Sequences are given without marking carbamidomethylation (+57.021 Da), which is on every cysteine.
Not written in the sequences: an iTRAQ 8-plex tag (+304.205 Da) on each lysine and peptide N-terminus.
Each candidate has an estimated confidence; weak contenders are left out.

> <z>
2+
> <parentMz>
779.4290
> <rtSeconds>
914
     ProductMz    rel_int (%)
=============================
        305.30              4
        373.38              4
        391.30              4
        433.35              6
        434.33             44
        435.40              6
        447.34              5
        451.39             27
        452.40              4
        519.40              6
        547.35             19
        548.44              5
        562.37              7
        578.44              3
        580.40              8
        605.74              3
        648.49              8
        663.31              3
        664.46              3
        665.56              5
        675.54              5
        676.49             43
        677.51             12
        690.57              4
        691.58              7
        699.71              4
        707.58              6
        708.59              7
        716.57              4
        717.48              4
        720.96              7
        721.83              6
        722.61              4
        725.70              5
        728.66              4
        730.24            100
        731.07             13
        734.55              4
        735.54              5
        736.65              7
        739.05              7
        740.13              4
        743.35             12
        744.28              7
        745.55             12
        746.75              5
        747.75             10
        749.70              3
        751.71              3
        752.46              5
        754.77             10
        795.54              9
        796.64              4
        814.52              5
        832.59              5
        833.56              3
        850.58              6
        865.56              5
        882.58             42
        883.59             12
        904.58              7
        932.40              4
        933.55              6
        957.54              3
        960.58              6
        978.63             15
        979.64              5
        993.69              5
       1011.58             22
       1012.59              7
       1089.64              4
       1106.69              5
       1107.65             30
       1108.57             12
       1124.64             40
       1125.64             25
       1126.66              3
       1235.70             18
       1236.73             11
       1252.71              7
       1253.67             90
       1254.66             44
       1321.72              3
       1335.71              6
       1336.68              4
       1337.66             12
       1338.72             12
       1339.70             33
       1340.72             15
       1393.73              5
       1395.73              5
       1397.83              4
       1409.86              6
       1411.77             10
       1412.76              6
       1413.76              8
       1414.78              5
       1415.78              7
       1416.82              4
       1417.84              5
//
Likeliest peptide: ELESSQEK, near certain, 99%
Formula: C52[13C]14H112N16[15N]2O24 | Calculated mass: 1556.8507 Da | Mass error: -4.7 ppm | Bond coverage: 7 of 7 | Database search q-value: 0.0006 | Residues the ladder does not order: none
Identified fragments:
- 434.33: b(1)+
- 435.40: b(1)+ isotope
- 451.39: y(1)+
- 452.40: y(1)+ isotope
- 519.40: a(2)+
- 547.35: b(2)+
- 548.44: b(2)+ isotope
- 562.37: y(2)-H2O+
- 580.40: y(2)+
- 648.49: a(3)+
- 676.49: b(3)+
- 677.51: b(3)+ isotope
- 708.59: y(3)+
- 745.55: b(4)-H2O+
- 746.75: b(4)-H2O+ isotope
- 795.54: y(4)+
- 796.64: y(4)+ isotope
- 832.59: b(5)-H2O+
- 833.56: b(5)-H2O+ isotope
- 850.58: b(5)+
- 865.56: y(5)-NH3+
- 882.58: y(5)+
- 883.59: y(5)+ isotope
- 960.58: b(6)-H2O+
- 978.63: b(6)+
- 979.64: b(6)+ isotope
- 1011.58: y(6)+
- 1012.59: y(6)+ isotope
- 1089.64: b(7)-H2O+
- 1106.69: y(7)-H2O+
- 1107.65: b(7)+
- 1108.57: b(7)+ isotope
- 1124.64: y(7)+
- 1125.64: y(7)+ isotope

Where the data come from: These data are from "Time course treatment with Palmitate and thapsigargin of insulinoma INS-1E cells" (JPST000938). The sample was obtained from Rattus rattus. Recorded for this sample: material: INS-1E insulinoma cells; strain: INS-1E. The peptides result from digestion with trypsin. Note that the data were acquired on LTQ Orbitrap Velos with CID fragmentation. The fragment scans are low resolution (about ±0.5 m/z).